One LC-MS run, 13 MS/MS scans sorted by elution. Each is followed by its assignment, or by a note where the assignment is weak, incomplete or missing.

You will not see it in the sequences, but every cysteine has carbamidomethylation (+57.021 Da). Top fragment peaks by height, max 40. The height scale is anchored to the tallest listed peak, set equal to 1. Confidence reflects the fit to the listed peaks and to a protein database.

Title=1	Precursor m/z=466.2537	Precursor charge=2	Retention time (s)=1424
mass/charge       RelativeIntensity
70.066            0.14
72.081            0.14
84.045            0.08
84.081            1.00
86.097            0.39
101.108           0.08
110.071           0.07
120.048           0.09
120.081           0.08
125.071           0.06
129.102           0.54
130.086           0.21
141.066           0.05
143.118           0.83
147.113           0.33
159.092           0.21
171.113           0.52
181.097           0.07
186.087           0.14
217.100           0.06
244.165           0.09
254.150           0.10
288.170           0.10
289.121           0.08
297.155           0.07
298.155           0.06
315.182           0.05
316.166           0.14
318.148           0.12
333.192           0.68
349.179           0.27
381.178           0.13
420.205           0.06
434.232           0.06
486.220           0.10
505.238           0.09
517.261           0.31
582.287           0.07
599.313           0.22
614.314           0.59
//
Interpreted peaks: 147.113: y1 +K; 333.192: y2 +W; 505.238: y4 +GD; 599.313: b6; 129.102: y1-H2O; 130.086: y1-NH3; 315.182: y2-H2O; 316.166: y2-NH3; 297.155: b3-NH3; 582.287: b6-NH3; 101.108: a1; 84.045: Imm-Q-NH3; 84.081: Imm-K-NH3; 86.097: Imm-L/I; 159.092: Imm-W
Suggested sequence: KGQIGDWK
How sure: probable, 90%
Modifications: none | Mass error: +0.6 ppm | Matched intensity: 49% | Cleavages seen: 3 of 7 | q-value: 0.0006

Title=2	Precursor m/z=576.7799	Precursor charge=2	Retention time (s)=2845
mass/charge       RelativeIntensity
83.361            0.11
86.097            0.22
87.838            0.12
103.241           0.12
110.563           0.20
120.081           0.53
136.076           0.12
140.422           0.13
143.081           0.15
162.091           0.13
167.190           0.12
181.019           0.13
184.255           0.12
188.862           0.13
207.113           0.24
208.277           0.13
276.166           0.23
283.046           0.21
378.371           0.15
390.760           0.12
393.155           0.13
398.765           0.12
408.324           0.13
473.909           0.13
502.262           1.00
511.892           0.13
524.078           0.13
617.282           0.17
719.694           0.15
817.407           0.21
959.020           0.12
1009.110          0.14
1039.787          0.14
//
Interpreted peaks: 276.166: y2 +TR; 502.262: y4 +PE; 617.282: y5 +D; 817.407: y7 +SI; 207.113: a2; 86.097: Imm-L/I; 120.081: Imm-F
Suggested sequence: FSTSIDPETR
How sure: probable, 90%
Modifications: none | Mass error: -0.5 ppm | Matched intensity: 42% | Cleavages seen: 4 of 9 | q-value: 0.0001 | Source protein: trypsin (LOC115589972, A0A671UGD5)

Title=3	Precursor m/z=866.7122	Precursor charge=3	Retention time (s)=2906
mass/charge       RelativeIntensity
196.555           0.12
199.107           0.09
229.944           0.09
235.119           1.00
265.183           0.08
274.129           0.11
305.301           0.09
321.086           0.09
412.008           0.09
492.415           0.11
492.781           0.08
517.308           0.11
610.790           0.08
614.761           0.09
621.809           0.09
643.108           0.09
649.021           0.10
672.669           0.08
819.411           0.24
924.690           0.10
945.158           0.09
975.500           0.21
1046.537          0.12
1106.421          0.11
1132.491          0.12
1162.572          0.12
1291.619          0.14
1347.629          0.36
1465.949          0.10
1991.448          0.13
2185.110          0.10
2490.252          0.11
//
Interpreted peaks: 819.411: y7; 975.500: y9 +GV; 1046.537: y10 +A; 1347.629: y13 +GED; 235.119: b2 +HP; 199.107: internal PT
Suggested sequence: HPTFGENNCGHGEDAGVVCSANIR
How sure: uncertain, 60%

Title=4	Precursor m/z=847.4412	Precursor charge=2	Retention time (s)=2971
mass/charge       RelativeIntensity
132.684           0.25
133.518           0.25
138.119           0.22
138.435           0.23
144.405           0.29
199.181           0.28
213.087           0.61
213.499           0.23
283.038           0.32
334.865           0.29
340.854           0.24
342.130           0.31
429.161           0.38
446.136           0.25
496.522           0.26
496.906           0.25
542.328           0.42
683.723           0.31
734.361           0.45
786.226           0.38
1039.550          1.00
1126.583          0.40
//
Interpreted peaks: 542.328: y5; 1039.550: y10; 1126.583: y11 +S; 734.361: y14^2 +PDE; 199.181: a2; 342.130: internal PDE; 429.161: internal PDES
Suggested sequence: LIPDESPASQNPAQVK
How sure: probable, 90%
Modifications: none | Mass error: -0.2 ppm | Matched intensity: 42% | Cleavages seen: 4 of 15 | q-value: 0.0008 | Source protein: 2-oxoglutarate dehydrogenase complex component E1 (OGDHL, A0A671Y055)

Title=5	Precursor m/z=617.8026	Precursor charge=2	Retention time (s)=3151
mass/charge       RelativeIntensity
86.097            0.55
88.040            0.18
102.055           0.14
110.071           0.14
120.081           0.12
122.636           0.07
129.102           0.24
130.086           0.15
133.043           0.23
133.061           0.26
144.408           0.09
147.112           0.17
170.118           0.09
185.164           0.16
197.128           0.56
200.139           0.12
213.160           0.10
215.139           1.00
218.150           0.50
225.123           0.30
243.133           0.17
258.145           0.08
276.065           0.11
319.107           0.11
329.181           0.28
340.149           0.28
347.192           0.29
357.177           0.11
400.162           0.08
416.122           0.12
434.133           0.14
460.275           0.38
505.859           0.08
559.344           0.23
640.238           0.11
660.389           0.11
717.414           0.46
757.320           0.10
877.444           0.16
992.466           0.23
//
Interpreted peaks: 147.112: y1 +K; 218.150: y2 +A; 347.192: y3 +E; 460.275: y4 +L; 559.344: y5 +V; 660.389: y6 +T; 717.414: y7 +G; 877.444: y8 +C; 992.466: y9 +D; 243.133: b2 +EI; 129.102: y1-H2O; 130.086: y1-NH3; 200.139: y2-H2O; 329.181: y3-H2O; 225.123: b2-H2O; 340.149: b3-H2O; 757.320: b7-H2O; 102.055: a1; 215.139: a2; 185.164: internal VL-CO; 213.160: internal VL; 258.145: internal GTV; 276.065: internal DC; 319.107: internal CGT; 434.133: internal DCGT; 86.097: Imm-L/I; 88.040: Imm-D; 133.043: Imm-C(cam)
Suggested sequence: EIDCGTVLEAK
How sure: secure, 99%
Modifications: only the fixed ones | Mass error: -0.4 ppm | Matched intensity: 79% | Cleavages seen: 9 of 10 | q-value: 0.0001 | Source protein: Soluble scavenger receptor cysteine-rich domain-containing protein SSC5D (A0A671VT53)

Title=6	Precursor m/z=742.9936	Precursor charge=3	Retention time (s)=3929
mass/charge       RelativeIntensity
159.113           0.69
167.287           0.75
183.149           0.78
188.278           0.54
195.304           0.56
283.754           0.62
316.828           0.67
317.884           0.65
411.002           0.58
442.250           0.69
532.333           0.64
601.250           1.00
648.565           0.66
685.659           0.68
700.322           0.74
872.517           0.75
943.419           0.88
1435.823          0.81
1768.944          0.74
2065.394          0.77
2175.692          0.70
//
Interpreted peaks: 601.250: y4; 700.322: y5 +V; 943.419: y7 +GW; 159.113: a2
Suggested sequence: SVPINPDQTCGDGWVCEHR
How sure: uncertain, 60%

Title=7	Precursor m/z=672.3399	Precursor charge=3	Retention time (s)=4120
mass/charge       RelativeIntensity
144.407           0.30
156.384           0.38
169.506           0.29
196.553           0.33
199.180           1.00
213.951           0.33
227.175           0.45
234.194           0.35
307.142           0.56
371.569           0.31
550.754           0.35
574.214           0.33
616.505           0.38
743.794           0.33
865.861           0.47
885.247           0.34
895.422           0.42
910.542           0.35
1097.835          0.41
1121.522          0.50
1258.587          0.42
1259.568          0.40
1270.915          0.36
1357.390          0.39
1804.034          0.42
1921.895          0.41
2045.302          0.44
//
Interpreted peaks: 307.142: y2 +CK; 1121.522: y10; 1258.587: y11 +H; 227.175: b2 +LL; 199.180: a2
Suggested sequence: LLGITCVHGNTTVENVCK
How sure: uncertain, 60%

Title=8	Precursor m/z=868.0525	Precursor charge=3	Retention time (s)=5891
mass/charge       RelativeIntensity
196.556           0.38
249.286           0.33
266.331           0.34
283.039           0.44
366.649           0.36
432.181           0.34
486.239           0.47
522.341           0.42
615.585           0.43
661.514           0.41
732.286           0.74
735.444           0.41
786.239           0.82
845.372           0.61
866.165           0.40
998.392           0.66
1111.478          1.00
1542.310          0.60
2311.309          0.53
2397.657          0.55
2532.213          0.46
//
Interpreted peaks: 732.286: y5; 366.649: y5^2; 845.372: y6 +I; 998.392: b9; 1111.478: b10 +L
Suggested sequence: (pyro)-QPSMDDRANLPYTDAVIHECMR
How sure: uncertain, 60%

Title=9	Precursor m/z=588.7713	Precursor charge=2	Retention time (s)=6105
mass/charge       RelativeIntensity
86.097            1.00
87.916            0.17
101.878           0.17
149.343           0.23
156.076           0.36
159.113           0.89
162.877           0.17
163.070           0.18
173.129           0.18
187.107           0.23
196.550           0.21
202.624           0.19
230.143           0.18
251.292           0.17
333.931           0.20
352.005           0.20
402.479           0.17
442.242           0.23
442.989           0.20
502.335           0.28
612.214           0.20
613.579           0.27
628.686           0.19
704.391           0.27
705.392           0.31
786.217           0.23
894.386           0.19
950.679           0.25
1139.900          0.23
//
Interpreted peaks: 156.076: y1 +H; 187.107: b2 +VS; 159.113: a2; 86.097: Imm-L/I
Suggested sequence: VSLELFGCDH
How sure: uncertain, 60%

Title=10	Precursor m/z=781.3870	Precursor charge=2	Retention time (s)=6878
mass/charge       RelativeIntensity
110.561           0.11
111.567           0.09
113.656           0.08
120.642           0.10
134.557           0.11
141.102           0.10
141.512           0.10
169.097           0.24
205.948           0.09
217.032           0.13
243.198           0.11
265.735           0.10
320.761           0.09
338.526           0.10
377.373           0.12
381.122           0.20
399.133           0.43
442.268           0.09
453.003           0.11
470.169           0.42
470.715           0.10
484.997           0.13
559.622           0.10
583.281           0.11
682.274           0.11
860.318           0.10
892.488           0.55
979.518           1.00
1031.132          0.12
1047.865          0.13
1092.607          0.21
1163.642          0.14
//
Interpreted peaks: 583.281: y5; 979.518: b8
Suggested sequence: SRDMKFLTGYESK
How sure: uncertain, 45%

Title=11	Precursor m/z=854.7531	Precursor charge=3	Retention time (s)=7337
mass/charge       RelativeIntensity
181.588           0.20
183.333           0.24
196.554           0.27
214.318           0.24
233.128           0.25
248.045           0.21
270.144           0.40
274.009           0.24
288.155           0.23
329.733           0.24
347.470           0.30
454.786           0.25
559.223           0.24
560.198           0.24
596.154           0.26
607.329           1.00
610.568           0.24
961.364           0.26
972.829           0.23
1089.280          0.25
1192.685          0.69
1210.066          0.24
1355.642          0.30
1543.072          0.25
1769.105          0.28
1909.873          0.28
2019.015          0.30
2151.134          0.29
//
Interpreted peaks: 607.329: y5; 1355.642: y11; 288.155: b3 +TSV; 270.144: b3-H2O
Suggested sequence: TSVAPYTTCLINGIYWDPHTPR
How sure: uncertain, 60%

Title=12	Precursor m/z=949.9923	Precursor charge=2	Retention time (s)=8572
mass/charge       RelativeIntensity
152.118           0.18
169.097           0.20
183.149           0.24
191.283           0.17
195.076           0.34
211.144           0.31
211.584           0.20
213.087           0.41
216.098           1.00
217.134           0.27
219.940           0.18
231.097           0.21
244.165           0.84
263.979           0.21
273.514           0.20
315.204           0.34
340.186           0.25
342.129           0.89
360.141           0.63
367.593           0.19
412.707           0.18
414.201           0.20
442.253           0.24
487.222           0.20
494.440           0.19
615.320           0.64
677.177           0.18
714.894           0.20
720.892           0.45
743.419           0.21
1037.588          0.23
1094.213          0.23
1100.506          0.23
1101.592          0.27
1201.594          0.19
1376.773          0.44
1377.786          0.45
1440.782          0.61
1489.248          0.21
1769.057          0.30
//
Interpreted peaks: 244.165: y2 +PK; 315.204: y3 +A; 1101.592: y10; 1440.782: y13 +PLE; 720.892: y13^2; 231.097: b2 +ET; 360.141: b3 +E; 1376.773: y13-CH4SO; 213.087: b2-H2O; 342.129: b3-H2O; 340.186: internal PLE; 414.201: internal DIQG; 487.222: internal PLEM(ox); 1377.786: y13-CH4SO iso1
Suggested sequence: ETEVPLEM(ox)DIQGLLAPK
How sure: probable, 90%
Modifications: oxidation on M8 | Mass error: -0.3 ppm | Matched intensity: 47% | Cleavages seen: 6 of 16 | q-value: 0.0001 | Source protein: Cytochrome P450 3A (LOC115579252, A0A671TV67)

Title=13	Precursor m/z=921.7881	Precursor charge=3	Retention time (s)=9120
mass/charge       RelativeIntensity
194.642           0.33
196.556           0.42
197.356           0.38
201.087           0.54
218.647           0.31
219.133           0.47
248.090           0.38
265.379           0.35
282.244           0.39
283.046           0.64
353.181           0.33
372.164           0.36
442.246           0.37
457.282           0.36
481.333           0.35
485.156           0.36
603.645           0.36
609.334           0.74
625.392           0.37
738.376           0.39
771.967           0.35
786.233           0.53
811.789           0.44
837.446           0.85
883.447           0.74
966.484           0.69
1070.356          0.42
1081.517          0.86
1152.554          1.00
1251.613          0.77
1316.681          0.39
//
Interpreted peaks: 219.133: y2 +SL; 609.334: y5 +SRF; 738.376: y6 +E; 837.446: y7 +V; 966.484: y8 +E; 1081.517: y9 +D; 1152.554: y10 +A; 1251.613: y11 +V; 353.181: internal APSP
Suggested sequence: NAPSPAATSSLAIAEMVADEVESRFSL
How sure: probable, 90%
Modifications: none | Mass error: -0.3 ppm | Matched intensity: 40% | Cleavages seen: 8 of 26 | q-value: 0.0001 | Source protein: L-2-hydroxyglutarate dehydrogenase, mitochondrial (L2HGDH, A0A671X3U8)

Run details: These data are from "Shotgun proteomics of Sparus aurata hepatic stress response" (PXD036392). Origin (species): Sparus aurata. The protein sample was treated with trypsin for digestion. Instrument of acquisition: Q Exactive.